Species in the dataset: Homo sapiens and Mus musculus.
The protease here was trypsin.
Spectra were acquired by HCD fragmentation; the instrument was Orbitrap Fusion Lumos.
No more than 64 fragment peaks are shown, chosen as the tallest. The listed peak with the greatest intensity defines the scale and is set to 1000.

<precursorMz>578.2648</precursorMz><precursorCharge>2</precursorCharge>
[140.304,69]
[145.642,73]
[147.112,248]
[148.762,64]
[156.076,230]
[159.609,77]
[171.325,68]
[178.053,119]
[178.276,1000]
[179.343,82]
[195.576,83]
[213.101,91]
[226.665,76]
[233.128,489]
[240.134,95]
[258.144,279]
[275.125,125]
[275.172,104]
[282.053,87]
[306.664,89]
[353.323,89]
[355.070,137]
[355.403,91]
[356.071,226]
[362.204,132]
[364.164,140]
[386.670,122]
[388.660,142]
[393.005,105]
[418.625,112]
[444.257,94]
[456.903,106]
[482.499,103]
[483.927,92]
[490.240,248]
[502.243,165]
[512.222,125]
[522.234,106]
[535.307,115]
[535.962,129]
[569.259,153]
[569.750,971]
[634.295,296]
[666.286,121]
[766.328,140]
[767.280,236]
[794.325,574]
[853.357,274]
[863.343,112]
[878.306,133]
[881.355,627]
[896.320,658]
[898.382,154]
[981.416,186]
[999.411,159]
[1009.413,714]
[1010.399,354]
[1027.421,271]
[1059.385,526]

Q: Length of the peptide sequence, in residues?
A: Number of residues: 10.

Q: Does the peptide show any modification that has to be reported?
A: Yes, the peptide bears carbamidomethylation on C7.

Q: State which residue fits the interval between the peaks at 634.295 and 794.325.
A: A difference of 160.030 is observed; it matches cysteine (C) with carbamidomethylation, residue mass 160.031.

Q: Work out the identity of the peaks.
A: 147.112 is y1 +K | 275.172 is y2 +Q | 362.204 is y3 +S | 522.234 is y4 +C[Carbamidomethyl] | 666.286 is y6 +GS | 999.411 is y9 +GFE | 490.240 is b4 | 634.295 is b6 +GS | 794.325 is b7 +C[Carbamidomethyl] | 881.355 is b8 +S | 1009.413 is b9 +Q | 258.144 is y2-17 | 981.416 is y9-18 | 388.660 is b7-18^2 | 863.343 is b8-18 | 766.328 is a7 | 853.357 is a8 | 569.259 is precursor-18^2 | 569.750 is precursor-17^2

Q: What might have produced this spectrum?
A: RGFEGSC[Carbamidomethyl]SQK (confidence 99%)

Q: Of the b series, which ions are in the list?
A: b4, b6, b7, b8 and b9.

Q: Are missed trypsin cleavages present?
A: 1 missed, following R1.